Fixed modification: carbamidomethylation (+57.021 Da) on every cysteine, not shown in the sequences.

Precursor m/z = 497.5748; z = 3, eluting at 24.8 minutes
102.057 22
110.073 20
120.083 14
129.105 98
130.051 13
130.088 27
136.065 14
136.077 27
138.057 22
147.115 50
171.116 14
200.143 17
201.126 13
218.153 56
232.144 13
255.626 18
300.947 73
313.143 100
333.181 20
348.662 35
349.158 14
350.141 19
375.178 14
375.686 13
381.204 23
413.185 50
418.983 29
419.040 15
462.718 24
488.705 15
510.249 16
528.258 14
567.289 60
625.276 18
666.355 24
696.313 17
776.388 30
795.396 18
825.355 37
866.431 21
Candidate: SRHEN[Deamidated]AEVAYDAK
Confidence: 99%
PTMs: deamidation on N5 | Molecular formula: C62H95N19O24 | Monoisotopic mass: 1489.6797 Da | Error: +15.3 ppm | Intensity explained: 74% | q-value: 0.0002 | Order taken from the database: S1-H3, A9-Y10
Ions assigned:
313.143: b5²⁺
129.105: y1-H2O
567.289: y5
218.153: y2
413.185: b7²⁺
147.115: y1
825.355: b7
348.662: b6²⁺
130.088: y1-NH3
136.077: immonium Y
462.718: b8²⁺
666.355: y6
381.204: b3
102.057: immonium E
866.431: y8
110.073: immonium H
333.181: y3
350.141: internal AYD
625.276: b5
255.626: b4²⁺
795.396: y7
200.143: y2-H2O
696.313: b6
510.249: b4
171.116: internal VA
201.126: y2-NH3

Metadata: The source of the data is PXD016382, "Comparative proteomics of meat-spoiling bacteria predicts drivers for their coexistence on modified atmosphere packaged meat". Peptides were generated by digestion with trypsin. Acquired on Q Exactive HF-X with HCD.